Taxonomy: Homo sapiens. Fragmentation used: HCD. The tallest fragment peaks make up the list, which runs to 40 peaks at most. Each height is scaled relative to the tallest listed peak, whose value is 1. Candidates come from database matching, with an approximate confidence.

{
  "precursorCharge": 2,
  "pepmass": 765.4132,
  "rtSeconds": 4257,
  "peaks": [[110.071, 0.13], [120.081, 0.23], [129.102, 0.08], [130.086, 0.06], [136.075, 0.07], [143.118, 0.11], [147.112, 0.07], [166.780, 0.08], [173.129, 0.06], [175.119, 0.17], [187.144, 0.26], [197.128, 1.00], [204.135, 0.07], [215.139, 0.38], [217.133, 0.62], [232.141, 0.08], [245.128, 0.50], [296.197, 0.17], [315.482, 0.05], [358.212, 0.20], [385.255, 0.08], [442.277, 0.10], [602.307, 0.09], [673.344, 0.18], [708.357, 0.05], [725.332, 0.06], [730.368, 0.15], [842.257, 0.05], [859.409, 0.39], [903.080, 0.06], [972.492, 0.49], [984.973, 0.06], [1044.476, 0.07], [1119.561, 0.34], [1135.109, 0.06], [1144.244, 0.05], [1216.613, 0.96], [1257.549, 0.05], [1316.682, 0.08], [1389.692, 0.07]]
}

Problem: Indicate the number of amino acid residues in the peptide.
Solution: The peptide has 13 residues.

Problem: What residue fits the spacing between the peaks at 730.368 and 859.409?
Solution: The residue matching the gap of 129.041 is glutamate (E), residue mass 129.043.

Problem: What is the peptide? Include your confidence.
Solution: ITVPFLEQC[+57.0215]PIRG (99%)

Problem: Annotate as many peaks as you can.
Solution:
y2: 232.141
y4: 442.277
y5: 602.307
y6: 730.368
y7: 859.409
y8: 972.492
y9: 1119.561
y10: 1216.613
b2: 215.139
b2-H2O: 197.128
b3-H2O: 296.197
a2: 187.144
int PF-CO: 217.133
int PF: 245.128
int PFL: 358.212
imm(F): 120.081